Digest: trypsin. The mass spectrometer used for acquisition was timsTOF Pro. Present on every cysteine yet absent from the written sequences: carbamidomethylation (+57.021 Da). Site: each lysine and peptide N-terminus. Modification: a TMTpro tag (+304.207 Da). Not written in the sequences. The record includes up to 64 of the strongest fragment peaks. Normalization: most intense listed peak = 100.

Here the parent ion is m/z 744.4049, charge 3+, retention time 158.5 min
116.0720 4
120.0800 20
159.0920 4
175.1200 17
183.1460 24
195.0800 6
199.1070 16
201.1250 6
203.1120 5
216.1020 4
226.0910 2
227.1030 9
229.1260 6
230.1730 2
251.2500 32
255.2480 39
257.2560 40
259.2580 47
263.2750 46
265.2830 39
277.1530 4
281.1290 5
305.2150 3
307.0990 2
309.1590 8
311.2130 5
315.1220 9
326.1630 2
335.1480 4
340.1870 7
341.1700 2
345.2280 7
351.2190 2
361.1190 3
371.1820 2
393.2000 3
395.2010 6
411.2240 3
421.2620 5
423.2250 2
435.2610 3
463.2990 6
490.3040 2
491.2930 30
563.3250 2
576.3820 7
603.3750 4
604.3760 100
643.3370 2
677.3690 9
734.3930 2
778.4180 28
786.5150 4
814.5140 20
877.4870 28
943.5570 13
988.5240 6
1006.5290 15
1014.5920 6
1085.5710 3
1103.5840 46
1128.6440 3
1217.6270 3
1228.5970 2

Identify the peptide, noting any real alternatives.
WLPLEANPEVTNQFLR
Confidence in the match: almost certain
Alternative assignments: -

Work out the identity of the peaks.
175.1200 is y1 +R, 563.3250 is y4 +QFL, 677.3690 is y5 +N, 778.4180 is y6 +T, 877.4870 is y7 +V, 1006.5290 is y8 +E, 1103.5840 is y9 +P, 1217.6270 is y10 +N, 491.2930 is b1 +W, 604.3760 is b2 +L, 814.5140 is b4 +PL, 943.5570 is b5 +E, 1014.5920 is b6 +A, 1128.6440 is b7 +N, 988.5240 is y8-18, 1085.5710 is y9-18, 463.2990 is a1, 576.3820 is a2, 786.5150 is a4, 199.1070 is internal PE-28, 201.1250 is internal VT, 227.1030 is internal PE, 340.1870 is internal PLE, 411.2240 is internal PLEA, 120.0800 is immonium F, 159.0920 is immonium W, 305.2150 is intact tag